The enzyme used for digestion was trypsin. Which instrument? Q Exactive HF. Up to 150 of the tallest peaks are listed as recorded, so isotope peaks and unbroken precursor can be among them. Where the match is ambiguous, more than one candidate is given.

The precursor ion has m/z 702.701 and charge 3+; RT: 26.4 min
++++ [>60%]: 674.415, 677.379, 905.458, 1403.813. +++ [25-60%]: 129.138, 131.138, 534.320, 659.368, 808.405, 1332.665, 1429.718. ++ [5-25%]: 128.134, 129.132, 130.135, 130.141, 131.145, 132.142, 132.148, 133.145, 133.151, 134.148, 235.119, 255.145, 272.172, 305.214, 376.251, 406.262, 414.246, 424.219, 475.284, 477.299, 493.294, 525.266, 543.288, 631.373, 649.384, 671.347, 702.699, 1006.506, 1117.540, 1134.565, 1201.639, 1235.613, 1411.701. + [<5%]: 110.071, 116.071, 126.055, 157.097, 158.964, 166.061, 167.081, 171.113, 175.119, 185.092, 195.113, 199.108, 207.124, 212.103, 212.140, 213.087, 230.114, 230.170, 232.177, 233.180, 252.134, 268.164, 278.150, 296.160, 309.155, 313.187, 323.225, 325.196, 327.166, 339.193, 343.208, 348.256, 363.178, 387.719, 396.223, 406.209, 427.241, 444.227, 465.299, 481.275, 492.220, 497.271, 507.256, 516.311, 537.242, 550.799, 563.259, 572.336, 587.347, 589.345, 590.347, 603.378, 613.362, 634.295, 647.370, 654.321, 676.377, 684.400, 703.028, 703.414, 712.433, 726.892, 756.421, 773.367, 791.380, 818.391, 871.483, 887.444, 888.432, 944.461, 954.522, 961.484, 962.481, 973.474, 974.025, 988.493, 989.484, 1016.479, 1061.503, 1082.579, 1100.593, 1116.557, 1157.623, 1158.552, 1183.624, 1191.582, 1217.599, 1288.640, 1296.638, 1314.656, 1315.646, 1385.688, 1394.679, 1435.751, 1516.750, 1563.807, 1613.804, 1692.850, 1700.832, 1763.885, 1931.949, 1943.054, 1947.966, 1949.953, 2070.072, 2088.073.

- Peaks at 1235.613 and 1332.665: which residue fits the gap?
  For a gap of 97.052, the match is proline (P), with residue mass 97.053.

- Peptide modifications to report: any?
  Yes; a TMTpro tag on the N-terminus.

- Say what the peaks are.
  175.119 -> y1 +R; 272.172 -> y2 +P; 343.208 -> y3 +A; 414.246 -> y4 +A; 543.288 -> y5 +E; 671.347 -> y6 +Q; 808.405 -> y7 +H; 905.458 -> y8 +P; 1006.506 -> y9 +T; 1134.565 -> y10 +Q; 1235.613 -> y11 +T; 1332.665 -> y12 +P; 1429.718 -> y13 +P; 1516.750 -> y14 +S; 1613.804 -> y15 +P; 1700.832 -> y16 +S; 406.262 -> b1 +[+304.2071]-T; 493.294 -> b2 +S; 677.379 -> b4 +PS; 871.483 -> b6 +PP; 1100.593 -> b8 +TQ; 1201.639 -> b9 +T; 1435.751 -> b11 +PH; 1563.807 -> b12 +Q; 1692.850 -> b13 +E; 1763.885 -> b14 +A; 255.145 -> y2-NH3; 325.196 -> y3-H2O; 654.321 -> y6-NH3; 791.380 -> y7-NH3; 887.444 -> y8-H2O; 888.432 -> y8-NH3; 444.227 -> y8-H2O++; 988.493 -> y9-H2O; 1116.557 -> y10-H2O; 1117.540 -> y10-NH3; 1217.599 -> y11-H2O; 1314.656 -> y12-H2O; 1411.701 -> y13-H2O; 475.284 -> b2-H2O; 572.336 -> b3-H2O; 659.368 -> b4-H2O; 756.421 -> b5-H2O; 954.522 -> b7-H2O; 1082.579 -> b8-H2O; 1183.624 -> b9-H2O; 465.299 -> a2; 649.384 -> a4; 702.699 -> precursor+++; 157.097 -> SP-CO internal; 167.081 -> SP-H2O internal; 171.113 -> PT-CO internal; 185.092 -> SP internal; 195.113 -> PP internal; 199.108 -> PT internal; 207.124 -> PH-CO internal; 212.103 -> TQ-H2O internal; 230.114 -> TQ internal; 235.119 -> PH internal; 278.150 -> PPT-H2O internal; 296.160 -> PPT internal; 309.155 -> PTQ-H2O internal; 327.166 -> PTQ internal; 363.178 -> PHQ internal; 424.219 -> PPTQ internal; 492.220 -> PHQE internal; 525.266 -> PPTQT internal; 563.259 -> PHQEA internal; 634.295 -> PHQEAA internal; 110.071 -> imm. H; 305.214 -> cleaved tag; 128.134 -> reporter; 129.132 -> reporter; 129.138 -> reporter; 130.135 -> reporter; 130.141 -> reporter; 131.138 -> reporter; 131.145 -> reporter; 132.142 -> reporter; 132.148 -> reporter; 133.145 -> reporter; 133.151 -> reporter; 134.148 -> reporter; 703.028 -> precursor+++ 13C

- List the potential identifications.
  [+304.2071]-TSPSPPTQTPHQEAAPR, 99%

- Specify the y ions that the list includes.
  y1, y2, y3, y4, y5, y6, y7, y8, y9, y10, y11, y12, y13, y14, y15 and y16.